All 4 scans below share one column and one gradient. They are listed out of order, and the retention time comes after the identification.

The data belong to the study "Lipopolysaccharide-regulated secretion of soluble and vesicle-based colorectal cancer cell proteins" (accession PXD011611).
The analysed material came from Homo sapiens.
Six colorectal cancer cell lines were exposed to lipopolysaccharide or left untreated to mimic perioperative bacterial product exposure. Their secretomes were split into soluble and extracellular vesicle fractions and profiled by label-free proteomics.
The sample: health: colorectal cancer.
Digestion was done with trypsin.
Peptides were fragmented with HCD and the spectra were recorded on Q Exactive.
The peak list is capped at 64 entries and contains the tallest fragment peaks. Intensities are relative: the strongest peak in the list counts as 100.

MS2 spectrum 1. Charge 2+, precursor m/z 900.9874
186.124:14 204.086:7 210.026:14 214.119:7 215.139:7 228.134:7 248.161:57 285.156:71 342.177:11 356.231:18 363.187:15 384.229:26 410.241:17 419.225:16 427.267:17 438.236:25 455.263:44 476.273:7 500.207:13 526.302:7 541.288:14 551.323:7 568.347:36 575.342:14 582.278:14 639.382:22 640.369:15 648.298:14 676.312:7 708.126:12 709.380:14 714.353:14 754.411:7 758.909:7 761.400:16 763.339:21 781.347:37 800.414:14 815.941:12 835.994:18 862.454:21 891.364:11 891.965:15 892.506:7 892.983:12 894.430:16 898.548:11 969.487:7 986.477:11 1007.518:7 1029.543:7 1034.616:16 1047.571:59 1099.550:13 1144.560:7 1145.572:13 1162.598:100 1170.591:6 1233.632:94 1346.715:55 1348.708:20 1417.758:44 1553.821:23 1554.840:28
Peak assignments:
248.16 → y2 +TK
363.19 → y3 +D
476.27 → y4 +L
575.34 → y5 +V
761.40 → y7 +GE
862.45 → y8 +T
1047.57 → y10 +GK
1162.60 → y11 +N(+0.98)
1233.63 → y12 +A
1346.72 → y13 +L
1417.76 → y14 +A
709.38 → y14²⁺
758.91 → y15²⁺ +V
815.94 → y16²⁺ +N
285.16 → b3 +GIN
384.23 → b4 +V
455.26 → b5 +A
568.35 → b6 +L
639.38 → b7 +A
754.41 → b8 +N(+0.98)
1553.82 → b16
1145.57 → y11-NH3
438.24 → b5-NH3
551.32 → b6-NH3
356.23 → a4
427.27 → a5
186.12 → GK internal
214.12 → NV internal
228.13 → IN internal
Best candidate: GINVALAN(+0.98)GKTGEVLDTK, 0.99
tR = 46.7 min

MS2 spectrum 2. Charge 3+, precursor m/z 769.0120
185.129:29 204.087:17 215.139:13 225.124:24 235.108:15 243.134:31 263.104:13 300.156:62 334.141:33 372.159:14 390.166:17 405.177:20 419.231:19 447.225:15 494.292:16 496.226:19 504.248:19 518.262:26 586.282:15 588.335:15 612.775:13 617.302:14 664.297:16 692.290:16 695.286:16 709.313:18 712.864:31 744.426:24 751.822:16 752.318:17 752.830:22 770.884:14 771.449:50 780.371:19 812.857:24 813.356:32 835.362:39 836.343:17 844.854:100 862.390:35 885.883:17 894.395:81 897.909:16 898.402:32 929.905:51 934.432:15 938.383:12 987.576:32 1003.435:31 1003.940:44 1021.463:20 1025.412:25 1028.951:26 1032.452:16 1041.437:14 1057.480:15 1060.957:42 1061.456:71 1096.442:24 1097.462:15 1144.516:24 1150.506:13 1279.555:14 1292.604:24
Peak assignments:
709.31 → y5
938.38 → y7 +ND
1025.41 → y8 +S
1096.44 → y9 +A
612.78 → y10²⁺ +K
751.82 → y12²⁺ +YN(+0.98)
844.85 → y14²⁺ +GE
894.40 → y15²⁺ +V
929.91 → y16²⁺ +A
1003.44 → y17²⁺ +F
1060.96 → y18²⁺ +D
185.13 → b2 +AL
300.16 → b3 +D
447.23 → b4 +F
518.26 → b5 +A
692.29 → y5-NH3
1032.45 → y9-CH4SO
812.86 → y14-CH4SO²⁺
836.34 → y14-NH3²⁺
862.39 → y15-CH4SO²⁺
885.88 → y15-NH3²⁺
897.91 → y16-CH4SO²⁺
1028.95 → y18-CH4SO²⁺
419.23 → a4
334.14 → DFA internal
752.32 → y12²⁺+i
813.36 → y14-CH4SO²⁺+i
898.40 → y16-CH4SO²⁺+i
1003.94 → y17²⁺+i
1061.46 → y18²⁺+i
Best candidate: ALDFAVGEYN(+0.98)KASNDM(+15.99)YHSR, 0.95
tR = 44.0 min

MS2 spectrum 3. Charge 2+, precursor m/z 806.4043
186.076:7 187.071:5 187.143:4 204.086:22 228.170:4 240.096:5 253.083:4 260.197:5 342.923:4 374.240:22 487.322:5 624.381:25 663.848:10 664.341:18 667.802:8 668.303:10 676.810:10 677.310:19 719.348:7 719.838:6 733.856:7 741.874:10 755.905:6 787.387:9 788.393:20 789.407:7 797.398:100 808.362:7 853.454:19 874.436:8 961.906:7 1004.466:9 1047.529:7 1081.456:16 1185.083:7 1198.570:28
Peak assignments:
260.20 → y2 +LK
374.24 → y3 +N
487.32 → y4 +I
624.38 → y5 +H
853.45 → y7 +ND
1198.57 → y10 +TEN(+0.98)
663.85 → y11²⁺ +K
741.87 → y13²⁺ +GV
187.07 → b2 +EG
676.81 → b12²⁺
667.80 → b12-H2O²⁺
668.30 → b12-NH3²⁺
797.40 → p-H2O²⁺
228.17 → VK internal
Best candidate: EGVKTEN(+0.98)NDHINLK, 0.95
tR = 24.8 min

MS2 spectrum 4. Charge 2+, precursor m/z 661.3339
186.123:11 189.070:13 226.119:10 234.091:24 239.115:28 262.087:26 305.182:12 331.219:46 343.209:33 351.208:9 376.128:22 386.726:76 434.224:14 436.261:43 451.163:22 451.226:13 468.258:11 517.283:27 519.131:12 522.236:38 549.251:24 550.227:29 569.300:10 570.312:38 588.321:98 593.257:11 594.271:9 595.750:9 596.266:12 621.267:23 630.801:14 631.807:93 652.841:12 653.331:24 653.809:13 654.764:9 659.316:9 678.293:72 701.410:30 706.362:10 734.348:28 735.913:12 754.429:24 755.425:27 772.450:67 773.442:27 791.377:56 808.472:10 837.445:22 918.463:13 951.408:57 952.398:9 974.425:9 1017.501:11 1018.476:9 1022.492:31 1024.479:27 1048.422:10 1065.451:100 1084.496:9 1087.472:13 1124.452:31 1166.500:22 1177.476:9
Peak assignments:
331.22 → y2 +RR
517.28 → y4 +AD
588.32 → y5 +A
701.41 → y6 +I
351.21 → y6²⁺
772.45 → y7 +A
386.73 → y7²⁺
436.26 → y8²⁺ +V
1022.49 → y9 +C(+47.98)
186.12 → b2 +GK
451.16 → b4 +NC(+47.98)
550.23 → b5 +V
621.27 → b6 +A
734.35 → b7 +I
570.31 → y5-H2O
754.43 → y7-H2O
755.43 → y7-NH3
974.43 → b10-NH3
522.24 → a5
Best candidate: GKNC(+47.98)VAIAADRR, 0.85
tR = 20.8 min